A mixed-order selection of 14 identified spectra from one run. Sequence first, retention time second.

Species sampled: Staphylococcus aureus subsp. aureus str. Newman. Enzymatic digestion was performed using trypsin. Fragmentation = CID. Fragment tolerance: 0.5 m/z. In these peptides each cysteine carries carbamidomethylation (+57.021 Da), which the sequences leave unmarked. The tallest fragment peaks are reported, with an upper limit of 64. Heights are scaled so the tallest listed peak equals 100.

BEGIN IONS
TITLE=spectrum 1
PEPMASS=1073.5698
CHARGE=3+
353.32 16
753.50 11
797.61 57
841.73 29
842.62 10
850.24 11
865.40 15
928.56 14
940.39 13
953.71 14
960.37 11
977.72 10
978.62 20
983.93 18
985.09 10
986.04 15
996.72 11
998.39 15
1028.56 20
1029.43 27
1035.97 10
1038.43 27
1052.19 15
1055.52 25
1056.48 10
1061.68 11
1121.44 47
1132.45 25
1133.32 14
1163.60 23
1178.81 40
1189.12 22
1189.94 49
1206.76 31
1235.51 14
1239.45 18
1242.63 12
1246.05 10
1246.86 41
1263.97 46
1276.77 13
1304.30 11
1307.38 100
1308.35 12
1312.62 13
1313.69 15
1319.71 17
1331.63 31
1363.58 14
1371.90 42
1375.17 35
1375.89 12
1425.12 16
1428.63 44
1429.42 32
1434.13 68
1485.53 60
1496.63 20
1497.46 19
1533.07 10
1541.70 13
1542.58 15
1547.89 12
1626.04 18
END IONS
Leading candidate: K(+8)LINESGIDLASNFDNR(+10)PFIDVFLEPTK(+8) (confidence 0.99)
Labelled peaks:
* 353.32 = y3
* 797.61 = y13^2
* 841.73 = y7
* 842.62 = y7 iso1
* 928.56 = y15^2
* 953.71 = b17^2
* 978.62 = b9
* 1029.43 = y17^2
* 1121.44 = y19^2
* 1132.45 = b20^2
* 1178.81 = y20^2
* 1189.94 = b21^2
* 1235.51 = y21^2
* 1239.45 = b22^2
* 1263.97 = y22^2
* 1307.38 = y23^2
* 1312.62 = b23^2
* 1313.69 = y11
* 1371.90 = y24^2
* 1428.63 = y25^2
* 1434.13 = b25^2
* 1485.53 = y26^2
* 1533.07 = b27^2 or y27-18^2
* 1541.70 = y27^2
tR = 137.6 min

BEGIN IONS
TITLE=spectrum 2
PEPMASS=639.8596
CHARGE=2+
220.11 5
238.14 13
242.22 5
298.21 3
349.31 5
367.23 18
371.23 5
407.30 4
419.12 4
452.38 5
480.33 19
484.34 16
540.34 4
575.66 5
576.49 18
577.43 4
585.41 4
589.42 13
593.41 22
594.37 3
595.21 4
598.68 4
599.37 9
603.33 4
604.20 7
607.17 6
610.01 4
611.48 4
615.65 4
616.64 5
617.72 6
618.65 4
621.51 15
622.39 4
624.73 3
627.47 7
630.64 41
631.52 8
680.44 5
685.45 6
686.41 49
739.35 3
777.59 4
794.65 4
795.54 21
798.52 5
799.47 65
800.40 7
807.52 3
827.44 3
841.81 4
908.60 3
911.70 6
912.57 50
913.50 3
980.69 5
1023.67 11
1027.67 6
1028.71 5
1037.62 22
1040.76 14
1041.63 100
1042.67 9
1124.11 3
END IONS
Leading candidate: TK(+8)EIISDIESK(+8) (confidence 0.99)
Labelled peaks:
* 220.11 = b2-18
* 238.14 = b2
* 242.22 = y2
* 349.31 = b3-18
* 367.23 = b3
* 371.23 = y3
* 452.38 = a4
* 480.33 = b4
* 484.34 = y4
* 576.49 = b5-17
* 577.43 = b5-17 iso1
* 589.42 = y10^2
* 593.41 = b5
* 594.37 = b5 iso1
* 599.37 = y5
* 630.64 = p-18^2
* 680.44 = b6
* 686.41 = y6
* 795.54 = b7
* 799.47 = y7
* 800.40 = y7 iso1
* 908.60 = b8
* 912.57 = y8
* 913.50 = y8 iso1
* 1023.67 = y9-18
* 1037.62 = b9
* 1041.63 = y9
* 1042.67 = y9 iso1
tR = 47.8 min

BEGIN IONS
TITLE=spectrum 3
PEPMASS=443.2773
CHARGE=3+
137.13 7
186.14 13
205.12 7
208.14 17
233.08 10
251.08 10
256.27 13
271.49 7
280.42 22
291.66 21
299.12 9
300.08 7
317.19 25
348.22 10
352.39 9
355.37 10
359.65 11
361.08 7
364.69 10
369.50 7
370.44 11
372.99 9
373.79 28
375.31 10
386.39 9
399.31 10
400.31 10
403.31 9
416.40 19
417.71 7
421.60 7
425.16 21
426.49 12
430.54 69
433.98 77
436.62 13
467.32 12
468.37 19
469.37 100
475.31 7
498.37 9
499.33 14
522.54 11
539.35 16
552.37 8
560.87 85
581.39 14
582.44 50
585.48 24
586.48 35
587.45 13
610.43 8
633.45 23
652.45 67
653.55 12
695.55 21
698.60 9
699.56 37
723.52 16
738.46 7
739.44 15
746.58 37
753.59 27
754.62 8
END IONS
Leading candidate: AK(+8)PSLQIINVAR(+10) (confidence 0.99)
Labelled peaks:
* 208.14 = b2
* 256.27 = y2
* 317.19 = b6^2
* 348.22 = y6^2
* 355.37 = y3
* 373.79 = b7^2
* 375.31 = b4-17
* 430.54 = b8^2
* 469.37 = y4
* 560.87 = y10^2
* 582.44 = y5
* 633.45 = b6
* 695.55 = y6
* 746.58 = b7
tR = 57.4 min

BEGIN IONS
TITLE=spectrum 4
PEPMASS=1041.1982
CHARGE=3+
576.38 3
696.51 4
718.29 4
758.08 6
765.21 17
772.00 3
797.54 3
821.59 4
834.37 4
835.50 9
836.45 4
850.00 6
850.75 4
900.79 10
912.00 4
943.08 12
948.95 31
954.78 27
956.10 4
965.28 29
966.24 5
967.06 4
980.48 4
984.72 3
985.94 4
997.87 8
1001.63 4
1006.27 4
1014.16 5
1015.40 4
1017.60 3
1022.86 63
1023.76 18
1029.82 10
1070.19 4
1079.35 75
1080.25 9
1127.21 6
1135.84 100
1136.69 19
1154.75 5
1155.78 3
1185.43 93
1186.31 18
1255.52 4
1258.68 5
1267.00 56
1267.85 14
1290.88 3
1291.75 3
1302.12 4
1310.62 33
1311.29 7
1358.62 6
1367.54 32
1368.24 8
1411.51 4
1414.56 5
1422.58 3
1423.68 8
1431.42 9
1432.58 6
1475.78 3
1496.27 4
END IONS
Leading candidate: MEQNSYVIIDETGIHAR(+10)PATMLVQTASK(+8) (confidence 0.99)
Labelled peaks:
* 765.21 = y14^2
* 797.54 = b14^2
* 821.59 = y15^2
* 834.37 = b7-18
* 850.00 = y16^2
* 900.79 = y17^2
* 954.78 = y26^3
* 965.28 = y18^2 or b8
* 984.72 = b17^2
* 997.87 = y27^3
* 1022.86 = y19^2
* 1079.35 = y20^2
* 1135.84 = y21^2
* 1154.75 = y11
* 1155.78 = y11 iso1
* 1185.43 = y22^2
* 1267.00 = y23^2
* 1290.88 = b23^2
* 1310.62 = y24^2
* 1367.54 = y25^2
* 1423.68 = b12
* 1431.42 = y26^2
tR = 102.7 min

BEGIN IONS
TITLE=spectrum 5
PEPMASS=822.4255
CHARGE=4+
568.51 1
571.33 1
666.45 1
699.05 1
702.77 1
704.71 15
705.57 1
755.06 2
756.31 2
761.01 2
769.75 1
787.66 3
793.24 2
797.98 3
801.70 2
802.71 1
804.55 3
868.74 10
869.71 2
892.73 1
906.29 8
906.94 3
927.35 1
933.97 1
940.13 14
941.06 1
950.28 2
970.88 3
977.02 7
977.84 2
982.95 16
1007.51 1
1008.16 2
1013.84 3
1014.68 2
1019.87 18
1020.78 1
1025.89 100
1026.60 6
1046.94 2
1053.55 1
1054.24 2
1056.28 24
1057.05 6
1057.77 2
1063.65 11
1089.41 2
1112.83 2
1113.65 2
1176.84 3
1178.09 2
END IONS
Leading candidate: VIEQTINEK(+8)LPDDFQTAEFLLEHGQLDK(+8) (confidence 0.99)
Labelled peaks:
* 704.71 = y18^3 or y12^2
* 755.06 = y13^2
* 787.66 = y20^3
* 868.74 = y22^3
* 906.29 = y23^3
* 940.13 = y24^3
* 982.95 = y25^3
* 1025.89 = y26^3
* 1056.28 = y18^2
* 1063.65 = b9
* 1112.83 = y19^2
* 1176.84 = b10
tR = 126.9 min

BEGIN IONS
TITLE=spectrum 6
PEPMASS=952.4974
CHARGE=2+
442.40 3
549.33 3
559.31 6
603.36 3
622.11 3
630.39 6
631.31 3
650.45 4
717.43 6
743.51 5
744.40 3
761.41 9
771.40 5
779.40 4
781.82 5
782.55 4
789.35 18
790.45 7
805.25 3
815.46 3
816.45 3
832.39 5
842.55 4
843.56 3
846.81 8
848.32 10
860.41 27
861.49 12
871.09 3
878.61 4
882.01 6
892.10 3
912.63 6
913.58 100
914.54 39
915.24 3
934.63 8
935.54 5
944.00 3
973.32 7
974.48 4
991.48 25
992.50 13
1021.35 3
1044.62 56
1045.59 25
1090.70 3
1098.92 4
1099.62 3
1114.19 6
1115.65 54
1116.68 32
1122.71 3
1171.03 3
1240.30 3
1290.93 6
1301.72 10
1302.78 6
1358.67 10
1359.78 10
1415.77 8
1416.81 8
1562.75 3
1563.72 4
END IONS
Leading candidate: IVEFGGWAMPVQFSSIK(+8) (confidence 0.99)
Labelled peaks:
* 442.40 = y4
* 603.36 = b6
* 717.43 = y6
* 761.41 = a7
* 771.40 = b7-18
* 789.35 = b7
* 790.45 = b7 iso1
* 842.55 = b8-18
* 843.56 = b8-18 iso1
* 846.81 = y15^2
* 860.41 = b8
* 861.49 = b8 iso1
* 913.58 = y8
* 914.54 = y8 iso1
* 991.48 = b9
* 992.50 = b9 iso1
* 1044.62 = y9
* 1045.59 = y9 iso1
* 1115.65 = y10
* 1116.68 = y10 iso1
* 1301.72 = y11
* 1302.78 = y11 iso1
* 1358.67 = y12
* 1359.78 = y12 iso1
* 1415.77 = y13
* 1416.81 = y13 iso1
* 1562.75 = y14
* 1563.72 = y14 iso1
tR = 134.9 min

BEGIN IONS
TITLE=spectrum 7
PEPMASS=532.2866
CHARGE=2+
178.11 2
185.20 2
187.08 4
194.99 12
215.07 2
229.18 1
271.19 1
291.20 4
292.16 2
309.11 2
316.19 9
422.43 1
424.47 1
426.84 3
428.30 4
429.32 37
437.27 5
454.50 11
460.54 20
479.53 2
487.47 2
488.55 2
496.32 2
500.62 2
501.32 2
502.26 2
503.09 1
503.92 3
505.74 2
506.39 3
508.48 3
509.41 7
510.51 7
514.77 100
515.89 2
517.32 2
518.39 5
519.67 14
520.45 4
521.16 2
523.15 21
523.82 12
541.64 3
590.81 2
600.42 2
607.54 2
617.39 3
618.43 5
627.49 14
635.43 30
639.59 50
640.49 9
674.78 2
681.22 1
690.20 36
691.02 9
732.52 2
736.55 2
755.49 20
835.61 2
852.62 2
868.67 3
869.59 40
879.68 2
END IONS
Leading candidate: GHNQVVPFR(+10) (confidence 0.99)
Labelled peaks:
* 185.20 = y1
* 194.99 = b2
* 291.20 = b3-18
* 309.11 = b3
* 429.32 = y3
* 437.27 = b4
* 503.92 = y8^2
* 518.39 = b5-18
* 523.15 = p-18^2
* 617.39 = b6-18
* 618.43 = b6-17
* 627.49 = y5
* 635.43 = b6
* 755.49 = y6
* 852.62 = y7-17
* 869.59 = y7
tR = 33.0 min

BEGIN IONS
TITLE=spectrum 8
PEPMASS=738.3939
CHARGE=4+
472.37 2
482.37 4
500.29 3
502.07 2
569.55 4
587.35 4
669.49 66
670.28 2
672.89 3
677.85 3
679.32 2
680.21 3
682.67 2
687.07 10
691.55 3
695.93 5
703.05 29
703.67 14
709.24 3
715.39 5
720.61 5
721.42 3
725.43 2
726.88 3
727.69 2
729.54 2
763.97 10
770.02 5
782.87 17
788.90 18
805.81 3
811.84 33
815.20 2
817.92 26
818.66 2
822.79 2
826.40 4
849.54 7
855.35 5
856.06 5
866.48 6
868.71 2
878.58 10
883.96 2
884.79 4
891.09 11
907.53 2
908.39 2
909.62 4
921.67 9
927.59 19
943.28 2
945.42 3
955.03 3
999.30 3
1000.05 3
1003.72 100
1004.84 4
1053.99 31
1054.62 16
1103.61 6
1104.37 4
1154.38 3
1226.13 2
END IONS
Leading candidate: VAESLSGTVTPQGFFAIIEK(+8)PHYDISK(+8) (confidence 0.99)
Labelled peaks:
* 500.29 = b5
* 587.35 = b6
* 669.49 = y17^3
* 703.05 = y18^3
* 763.97 = y20-18^3
* 782.87 = y21-18^3
* 788.90 = y13^2 or y21^3
* 817.92 = y22^3
* 826.40 = b9-18
* 878.58 = y24-18^3
* 891.09 = y15^2
* 921.67 = y25-18^3
* 927.59 = y25^3 or b10-18
* 945.42 = b10
* 955.03 = y16^2
* 1003.72 = y17^2 or y8
* 1053.99 = y18^2
* 1103.61 = y19^2
* 1226.13 = y22^2
tR = 121.8 min

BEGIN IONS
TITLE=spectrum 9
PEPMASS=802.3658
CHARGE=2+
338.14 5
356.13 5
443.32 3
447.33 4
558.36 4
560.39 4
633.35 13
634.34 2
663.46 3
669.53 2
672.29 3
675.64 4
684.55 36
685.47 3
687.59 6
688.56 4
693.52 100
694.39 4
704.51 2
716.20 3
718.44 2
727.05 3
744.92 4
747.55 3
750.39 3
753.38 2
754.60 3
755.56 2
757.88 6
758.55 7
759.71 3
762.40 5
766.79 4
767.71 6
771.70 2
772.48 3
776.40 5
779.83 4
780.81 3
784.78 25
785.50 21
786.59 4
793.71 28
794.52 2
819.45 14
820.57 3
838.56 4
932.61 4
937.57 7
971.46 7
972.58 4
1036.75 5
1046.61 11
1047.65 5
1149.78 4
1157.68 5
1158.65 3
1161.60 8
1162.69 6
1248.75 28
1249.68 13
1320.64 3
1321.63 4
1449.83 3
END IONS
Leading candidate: AFHSDNLGEWYEK(+8) (confidence 0.99)
Labelled peaks:
* 338.14 = b3-18
* 356.13 = b3
* 443.32 = b4
* 447.33 = y3
* 558.36 = b5
* 633.35 = y4
* 634.34 = y4 iso1
* 672.29 = b6
* 684.55 = y11-18^2
* 693.52 = y11^2
* 762.40 = y5
* 785.50 = b7
* 786.59 = b7 iso1
* 793.71 = p-18^2
* 819.45 = y6
* 820.57 = y6 iso1
* 932.61 = y7
* 971.46 = b9
* 972.58 = b9 iso1
* 1046.61 = y8
* 1047.65 = y8 iso1
* 1157.68 = b10
* 1158.65 = b10 iso1
* 1161.60 = y9
* 1162.69 = y9 iso1
* 1248.75 = y10
* 1249.68 = y10 iso1
* 1320.64 = b11
tR = 72.7 min

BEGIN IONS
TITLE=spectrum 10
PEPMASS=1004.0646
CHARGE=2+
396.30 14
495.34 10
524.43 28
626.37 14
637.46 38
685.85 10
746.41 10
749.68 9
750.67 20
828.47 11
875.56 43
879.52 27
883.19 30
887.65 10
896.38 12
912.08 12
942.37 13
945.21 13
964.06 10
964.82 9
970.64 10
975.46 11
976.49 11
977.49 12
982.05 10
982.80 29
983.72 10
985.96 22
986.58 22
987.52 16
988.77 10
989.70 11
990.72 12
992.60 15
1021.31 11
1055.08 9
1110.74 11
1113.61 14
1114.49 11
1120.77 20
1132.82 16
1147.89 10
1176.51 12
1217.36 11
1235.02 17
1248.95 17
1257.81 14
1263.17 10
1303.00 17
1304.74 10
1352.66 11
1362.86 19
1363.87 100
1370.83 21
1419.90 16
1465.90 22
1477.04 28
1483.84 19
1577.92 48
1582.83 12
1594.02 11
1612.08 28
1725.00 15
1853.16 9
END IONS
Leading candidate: TNTLTIDQLQELLQIQK(+8) (confidence 0.99)
Labelled peaks:
* 396.30 = y3
* 524.43 = y4
* 626.37 = b6-18
* 637.46 = y5
* 750.67 = y6
* 879.52 = y7
* 887.65 = b8
* 989.70 = y8-18
* 990.72 = y8-17
* 1110.74 = b10-18
* 1120.77 = y9
* 1248.95 = y10
* 1257.81 = b11
* 1352.66 = b12-18
* 1363.87 = y11
* 1370.83 = b12
* 1465.90 = b13-18
* 1477.04 = y12
* 1483.84 = b13
* 1577.92 = y13
* 1594.02 = b14-18
* 1612.08 = b14
* 1725.00 = b15
* 1853.16 = b16
tR = 136.0 min

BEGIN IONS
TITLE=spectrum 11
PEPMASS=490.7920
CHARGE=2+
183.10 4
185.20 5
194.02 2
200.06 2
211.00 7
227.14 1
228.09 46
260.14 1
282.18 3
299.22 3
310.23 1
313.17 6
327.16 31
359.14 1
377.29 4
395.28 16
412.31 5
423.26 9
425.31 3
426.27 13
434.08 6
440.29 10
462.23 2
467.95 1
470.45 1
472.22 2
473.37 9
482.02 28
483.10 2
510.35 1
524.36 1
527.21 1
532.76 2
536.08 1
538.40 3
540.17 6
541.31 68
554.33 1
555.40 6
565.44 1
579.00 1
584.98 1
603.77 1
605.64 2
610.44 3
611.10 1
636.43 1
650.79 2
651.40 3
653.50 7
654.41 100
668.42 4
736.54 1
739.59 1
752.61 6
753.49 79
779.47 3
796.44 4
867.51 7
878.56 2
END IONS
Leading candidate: LNVLDLQR(+10) (confidence 0.99)
Labelled peaks:
* 185.20 = y1
* 211.00 = b2-17
* 228.09 = b2
* 299.22 = a3
* 313.17 = y2
* 327.16 = b3
* 377.29 = y6^2
* 412.31 = a4
* 423.26 = b4-17
* 426.27 = y3
* 440.29 = b4
* 482.02 = p-18^2
* 538.40 = b5-17
* 541.31 = y4
* 555.40 = b5
* 651.40 = b6-17
* 654.41 = y5
* 668.42 = b6
* 753.49 = y6
* 779.47 = b7-17
* 796.44 = b7
* 867.51 = y7
tR = 79.6 min

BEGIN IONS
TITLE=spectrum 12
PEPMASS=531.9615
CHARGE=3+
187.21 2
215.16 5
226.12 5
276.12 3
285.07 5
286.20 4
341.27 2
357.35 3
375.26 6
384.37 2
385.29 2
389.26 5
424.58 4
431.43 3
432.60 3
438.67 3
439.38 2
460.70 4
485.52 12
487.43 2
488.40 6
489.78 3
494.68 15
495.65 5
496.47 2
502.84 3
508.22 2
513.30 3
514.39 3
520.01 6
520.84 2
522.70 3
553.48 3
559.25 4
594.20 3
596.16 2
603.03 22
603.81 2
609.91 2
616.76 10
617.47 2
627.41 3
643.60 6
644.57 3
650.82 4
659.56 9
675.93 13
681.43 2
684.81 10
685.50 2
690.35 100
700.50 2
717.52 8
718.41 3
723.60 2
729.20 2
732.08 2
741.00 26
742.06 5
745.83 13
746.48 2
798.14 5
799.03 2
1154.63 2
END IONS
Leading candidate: LTFDIEDGIIK(+8)DAK(+8) (confidence 0.99)
Labelled peaks:
* 187.21 = a2
* 215.16 = b2
* 226.12 = y2
* 616.76 = y11^2
* 627.41 = b11^2
* 675.93 = b12-18^2
* 684.81 = b12^2
* 690.35 = y12^2
* 741.00 = y13^2
tR = 105.0 min

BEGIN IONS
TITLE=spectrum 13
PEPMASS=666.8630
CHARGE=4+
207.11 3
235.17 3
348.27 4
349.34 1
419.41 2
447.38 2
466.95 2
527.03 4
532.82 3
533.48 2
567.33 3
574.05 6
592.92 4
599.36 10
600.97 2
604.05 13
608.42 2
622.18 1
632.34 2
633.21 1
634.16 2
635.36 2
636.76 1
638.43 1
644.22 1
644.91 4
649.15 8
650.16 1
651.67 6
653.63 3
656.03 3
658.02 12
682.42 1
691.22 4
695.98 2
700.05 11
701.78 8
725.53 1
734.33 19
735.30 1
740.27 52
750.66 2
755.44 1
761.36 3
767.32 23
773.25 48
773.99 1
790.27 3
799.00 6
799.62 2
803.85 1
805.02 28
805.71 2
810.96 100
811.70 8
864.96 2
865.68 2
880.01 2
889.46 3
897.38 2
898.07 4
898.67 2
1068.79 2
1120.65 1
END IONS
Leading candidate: AYLVDTAK(+8)PTPTPTPK(+8)PSTPTTNNK(+8) (confidence 0.99)
Labelled peaks:
* 207.11 = a2
* 235.17 = b2
* 348.27 = b3
* 447.38 = b4
* 567.33 = y5-18
* 599.36 = y17^3 or b17^3
* 651.67 = y12^2
* 700.05 = y13^2
* 734.33 = b7
* 735.30 = b7 iso1
* 740.27 = y21^3
* 767.32 = y22-18^3
* 773.25 = y22^3
* 799.00 = y15^2
* 805.02 = y23-18^3
* 810.96 = y23^3
tR = 49.2 min

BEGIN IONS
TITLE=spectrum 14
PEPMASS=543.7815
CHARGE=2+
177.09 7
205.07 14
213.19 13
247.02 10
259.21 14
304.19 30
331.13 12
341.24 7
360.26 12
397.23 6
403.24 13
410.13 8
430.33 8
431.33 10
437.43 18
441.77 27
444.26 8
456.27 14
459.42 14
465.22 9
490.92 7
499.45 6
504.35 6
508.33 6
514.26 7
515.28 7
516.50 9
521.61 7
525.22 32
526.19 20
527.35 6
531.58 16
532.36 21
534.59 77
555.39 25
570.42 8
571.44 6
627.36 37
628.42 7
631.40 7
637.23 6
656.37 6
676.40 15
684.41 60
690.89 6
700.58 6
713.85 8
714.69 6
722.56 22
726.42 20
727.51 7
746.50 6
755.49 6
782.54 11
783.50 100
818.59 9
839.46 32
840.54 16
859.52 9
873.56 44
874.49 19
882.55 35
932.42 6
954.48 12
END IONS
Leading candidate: GFVVEVDGEK(+8) (confidence 0.99)
Labelled peaks:
* 177.09 = a2
* 205.07 = b2
* 304.19 = b3
* 341.24 = y3
* 403.24 = b4
* 441.77 = y8^2
* 456.27 = y4
* 504.35 = a5
* 514.26 = b5-18
* 532.36 = b5
* 534.59 = p-18^2
* 555.39 = y5
* 631.40 = b6
* 684.41 = y6
* 746.50 = b7
* 783.50 = y7
* 882.55 = y8
* 932.42 = b9
tR = 68.1 min